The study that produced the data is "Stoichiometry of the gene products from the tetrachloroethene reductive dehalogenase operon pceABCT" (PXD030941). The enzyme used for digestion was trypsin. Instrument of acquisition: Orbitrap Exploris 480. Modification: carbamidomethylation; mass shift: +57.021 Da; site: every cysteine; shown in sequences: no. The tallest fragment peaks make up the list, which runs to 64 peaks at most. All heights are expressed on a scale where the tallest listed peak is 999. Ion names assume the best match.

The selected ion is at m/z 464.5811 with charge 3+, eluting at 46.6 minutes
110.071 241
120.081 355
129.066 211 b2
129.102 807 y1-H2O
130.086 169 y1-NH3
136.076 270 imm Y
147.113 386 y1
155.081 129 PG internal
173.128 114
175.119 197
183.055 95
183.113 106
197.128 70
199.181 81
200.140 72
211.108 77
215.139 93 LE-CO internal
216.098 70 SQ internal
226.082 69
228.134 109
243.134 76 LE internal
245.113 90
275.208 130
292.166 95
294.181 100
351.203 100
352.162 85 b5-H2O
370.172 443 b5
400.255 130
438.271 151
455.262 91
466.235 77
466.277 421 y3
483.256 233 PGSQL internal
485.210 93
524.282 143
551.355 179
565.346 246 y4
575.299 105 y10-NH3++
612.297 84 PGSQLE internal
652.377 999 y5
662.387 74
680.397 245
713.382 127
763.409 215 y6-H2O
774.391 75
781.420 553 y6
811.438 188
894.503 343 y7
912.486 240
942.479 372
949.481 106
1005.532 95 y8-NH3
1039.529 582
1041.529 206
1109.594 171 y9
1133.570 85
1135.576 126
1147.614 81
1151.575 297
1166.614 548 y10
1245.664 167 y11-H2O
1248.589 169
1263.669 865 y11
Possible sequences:
  GAPGSQLESVYRK, probability 0.99
Calculated mass: 1390.7205 Da
Mass error: +0.7 ppm
Backbone bonds with an ion: 10 of 12